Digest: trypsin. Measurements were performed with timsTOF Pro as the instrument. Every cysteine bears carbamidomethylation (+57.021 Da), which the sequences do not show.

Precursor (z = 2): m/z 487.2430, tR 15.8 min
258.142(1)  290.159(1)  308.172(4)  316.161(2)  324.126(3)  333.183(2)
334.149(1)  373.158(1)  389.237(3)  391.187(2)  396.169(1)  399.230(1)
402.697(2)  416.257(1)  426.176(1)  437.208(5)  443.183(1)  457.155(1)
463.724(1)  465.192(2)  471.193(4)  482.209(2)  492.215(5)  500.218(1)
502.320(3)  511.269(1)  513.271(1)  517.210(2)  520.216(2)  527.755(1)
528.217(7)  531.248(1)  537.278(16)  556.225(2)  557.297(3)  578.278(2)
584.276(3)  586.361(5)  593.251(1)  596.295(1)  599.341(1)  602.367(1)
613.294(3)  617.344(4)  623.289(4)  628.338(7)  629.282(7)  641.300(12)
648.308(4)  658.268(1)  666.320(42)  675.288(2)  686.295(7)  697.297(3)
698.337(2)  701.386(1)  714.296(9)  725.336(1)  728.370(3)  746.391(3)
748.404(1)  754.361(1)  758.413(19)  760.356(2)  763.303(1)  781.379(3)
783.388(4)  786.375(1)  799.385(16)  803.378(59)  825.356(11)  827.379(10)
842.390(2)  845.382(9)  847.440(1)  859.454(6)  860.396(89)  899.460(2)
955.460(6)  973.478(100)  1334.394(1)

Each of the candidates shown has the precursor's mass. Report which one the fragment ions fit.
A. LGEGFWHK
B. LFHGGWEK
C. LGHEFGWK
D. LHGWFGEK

Choose C, LGHEFGWK. b and y ions matched to peaks: 3 for A, 3 for B, 9 for C and 6 for D.

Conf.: near certain, 99%
Annotation:
- 290.159: b3-H2O+
- 308.172: b3+
- 316.161: y2-NH3+
- 324.126: internal GHE
- 437.208: b4+
- 471.193: internal GHEF
- 520.216: internal EFGW
- 537.278: y4+
- 584.276: b5+
- 623.289: b6-H2O+
- 641.300: b6+
- 648.308: y5-H2O+
- 666.320: y5+
- 799.385: a7+
- 803.378: y6+
- 827.379: b7+
- 842.390: y7-H2O+
- 860.396: y7+
- 973.478: prec+